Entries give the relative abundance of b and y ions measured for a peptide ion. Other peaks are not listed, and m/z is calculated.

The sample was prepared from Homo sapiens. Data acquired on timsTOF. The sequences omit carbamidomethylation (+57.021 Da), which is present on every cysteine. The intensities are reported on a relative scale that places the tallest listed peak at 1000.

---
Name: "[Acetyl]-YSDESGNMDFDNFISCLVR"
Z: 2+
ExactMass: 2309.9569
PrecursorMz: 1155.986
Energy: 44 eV
mass: [274.187, 387.271, 408.140, 537.183, 547.302, 634.334, 681.236, 747.418, 795.279, 894.487, 926.320, 1008.530, 1041.347, 1123.556, 1188.415, 1385.652, 1677.637, 1687.757]
relInt: [311, 467, 1000, 300, 378, 361, 317, 344, 567, 344, 278, 417, 494, 322, 411, 244, 217, 306]
annotation: ["y2", "y3", "b3", "b4", "y4", "y5", "b6", "y6", "b7", "y7", "b8", "y8", "b9", "y9", "b10", "y11", "b14", "y14"]

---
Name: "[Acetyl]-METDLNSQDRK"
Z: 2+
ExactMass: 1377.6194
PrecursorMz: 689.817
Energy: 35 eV
mass: [303.101, 404.149, 418.241, 519.176, 546.299, 632.260, 633.331, 747.374, 860.458, 975.485, 1076.420, 1076.533, 1205.576]
relInt: [844, 656, 1000, 734, 570, 438, 766, 414, 531, 484, 523, 438, 359]
annotation: ["b2", "b3", "y3", "b4", "y4", "b5", "y5", "y6", "y7", "y8", "b9", "y9", "y10"]

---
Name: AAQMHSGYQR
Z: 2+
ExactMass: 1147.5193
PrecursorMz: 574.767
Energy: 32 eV
mass: [271.140, 402.181, 466.241, 523.262, 539.240, 610.294, 683.293, 747.353, 846.356, 878.394, 974.415, 1006.452]
relInt: [357, 325, 295, 367, 485, 282, 190, 1000, 239, 321, 220, 164]
annotation: ["b3", "b4", "y3", "y4", "b5", "y5", "b7", "y6", "b8", "y7", "b9", "y8"]

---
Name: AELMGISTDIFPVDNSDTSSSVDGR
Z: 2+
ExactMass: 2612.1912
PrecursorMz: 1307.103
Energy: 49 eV
mass: [347.167, 803.397, 1031.508, 1124.481, 1178.576]
relInt: [625, 471, 933, 1000, 308]
annotation: ["y3", "b8", "b10", "y11", "b11"]

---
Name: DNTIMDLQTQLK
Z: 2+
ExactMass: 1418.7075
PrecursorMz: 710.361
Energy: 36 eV
mass: [230.077, 331.125, 444.209, 489.303, 575.249, 617.362, 730.446, 803.360, 845.473, 976.513, 1089.597, 1190.645]
relInt: [709, 782, 339, 461, 442, 485, 1000, 352, 370, 448, 418, 260]
annotation: ["b2", "b3", "b4", "y4", "b5", "y5", "y6", "b7", "y7", "y8", "y9", "y10"]

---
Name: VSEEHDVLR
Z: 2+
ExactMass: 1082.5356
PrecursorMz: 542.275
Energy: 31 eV
mass: [288.203, 316.150, 387.271, 445.193, 502.298, 582.252, 639.357, 697.279, 768.400, 796.347, 897.442, 909.431, 984.474]
relInt: [120, 112, 341, 74, 436, 59, 1000, 260, 506, 59, 76, 83, 576]
annotation: ["y2", "b3", "y3", "b4", "y4", "b5", "y5", "b6", "y6", "b7", "y7", "b8", "y8"]

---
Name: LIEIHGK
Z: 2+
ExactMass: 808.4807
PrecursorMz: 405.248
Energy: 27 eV
mass: [341.193, 356.218, 454.277, 583.320, 663.382, 696.404]
relInt: [615, 241, 91, 1000, 141, 526]
annotation: ["y3", "b3", "y4", "y5", "b6", "y6"]

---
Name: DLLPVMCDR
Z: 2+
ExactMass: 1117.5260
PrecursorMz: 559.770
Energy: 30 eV
mass: [229.118, 342.202, 450.177, 581.217, 680.285, 777.338, 890.422]
relInt: [267, 208, 93, 472, 367, 1000, 154]
annotation: ["b2", "b3", "y3", "y4", "y5", "y6", "y7"]

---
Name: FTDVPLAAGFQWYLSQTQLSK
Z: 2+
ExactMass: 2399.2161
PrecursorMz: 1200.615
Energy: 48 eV
mass: [234.145, 347.229, 364.150, 463.219, 560.271, 673.356, 744.393, 791.426, 815.430, 872.451, 1019.520, 1067.573, 1147.578, 1253.652, 1381.711, 1585.801]
relInt: [299, 819, 795, 1000, 283, 394, 339, 551, 788, 771, 536, 244, 244, 441, 425, 181]
annotation: ["y2", "y3", "b3", "b4", "b5", "b6", "b7", "y7", "b8", "b9", "b10", "y9", "b11", "y10", "y11", "y13"]

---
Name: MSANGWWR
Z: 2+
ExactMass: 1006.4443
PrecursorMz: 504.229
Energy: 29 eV
mass: [290.117, 361.198, 404.160, 461.181, 547.278, 604.299, 647.261, 718.342, 789.379, 876.411]
relInt: [350, 226, 203, 357, 361, 455, 192, 368, 485, 1000]
annotation: ["b3", "y2", "b4", "b5", "y3", "y4", "b6", "y5", "y6", "y7"]

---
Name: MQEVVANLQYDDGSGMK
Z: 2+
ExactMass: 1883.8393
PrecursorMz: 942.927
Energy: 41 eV
mass: [260.106, 389.149, 422.207, 479.228, 488.217, 587.286, 594.255, 658.323, 709.282, 772.366, 872.345, 885.450, 1000.404, 1013.508, 1113.488, 1227.531, 1298.568, 1397.637, 1406.626, 1496.705, 1625.748]
relInt: [365, 1000, 277, 203, 487, 169, 196, 274, 270, 362, 334, 473, 291, 176, 145, 331, 338, 274, 162, 206, 142]
annotation: ["b2", "b3", "y4", "y5", "b4", "b5", "y6", "b6", "y7", "b7", "y8", "b8", "y9", "b9", "y10", "y11", "y12", "y13", "b12", "y14", "y15"]

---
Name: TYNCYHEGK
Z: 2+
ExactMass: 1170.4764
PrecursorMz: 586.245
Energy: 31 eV
mass: [333.177, 470.236, 539.192, 633.299, 793.330, 907.373, 968.357]
relInt: [403, 577, 248, 517, 1000, 510, 221]
annotation: ["y3", "y4", "b4", "y5", "y6", "y7", "b7"]

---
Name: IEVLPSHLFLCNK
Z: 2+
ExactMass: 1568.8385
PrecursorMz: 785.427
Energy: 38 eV
mass: [243.134, 261.156, 342.202, 421.186, 455.286, 534.270, 552.339, 639.371, 681.339, 776.430, 794.423, 889.514, 931.482, 1018.514, 1036.583, 1115.567, 1149.667, 1228.651, 1309.697, 1327.719]
relInt: [1000, 913, 604, 450, 772, 517, 181, 335, 174, 262, 315, 335, 161, 369, 242, 826, 403, 235, 322, 356]
annotation: ["b2", "y2", "b3", "y3", "b4", "y4", "b5", "b6", "y5", "b7", "y6", "b8", "y7", "y8", "b9", "y9", "b10", "y10", "b11", "y11"]